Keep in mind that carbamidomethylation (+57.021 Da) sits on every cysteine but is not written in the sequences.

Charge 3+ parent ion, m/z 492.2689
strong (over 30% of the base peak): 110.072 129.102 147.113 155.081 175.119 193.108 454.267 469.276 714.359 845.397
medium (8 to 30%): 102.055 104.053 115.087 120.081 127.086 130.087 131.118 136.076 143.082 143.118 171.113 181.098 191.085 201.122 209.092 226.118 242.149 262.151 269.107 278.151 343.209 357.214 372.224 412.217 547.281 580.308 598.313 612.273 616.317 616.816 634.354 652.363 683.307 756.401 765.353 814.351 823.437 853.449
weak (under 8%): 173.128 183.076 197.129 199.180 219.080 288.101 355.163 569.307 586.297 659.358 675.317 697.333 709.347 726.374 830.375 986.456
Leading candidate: KVEPPTPQEPGPAK - 0.99
Mods: none | Formula: C66H107N17O21 | Precursor error: +1.4 ppm | Matched intensity: 34% | Precursor neutral mass: 1473.785 Da | Order taken from the database: K1-E3, P5-T6, G11-A13
Marked peaks:
* 147.113 = y1
* 372.224 = y4
* 469.276 = y5
* 598.313 = y6
* 726.374 = y7
* 823.437 = y8
* 412.217 = y8(2+)
* 357.214 = b3
* 454.267 = b4
* 652.363 = b6
* 129.102 = y1-H2O
* 130.087 = y1-NH3
* 201.122 = y2-NH3
* 580.308 = y6-H2O
* 709.347 = y7-NH3
* 634.354 = b6-H2O
* 226.118 = internal-GPA
* 355.163 = internal-PQE
* 102.055 = imm. E

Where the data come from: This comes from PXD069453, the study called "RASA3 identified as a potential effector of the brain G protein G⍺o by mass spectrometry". Species of origin: Mus musculus. Sample details: material: whole brain lysate immunoprecipitate; treatment: control IgG IP; extract: gel plug in-gel tryptic digest. Peptides were produced with trypsin as the protease. Note that the instrument was Q Exactive Plus.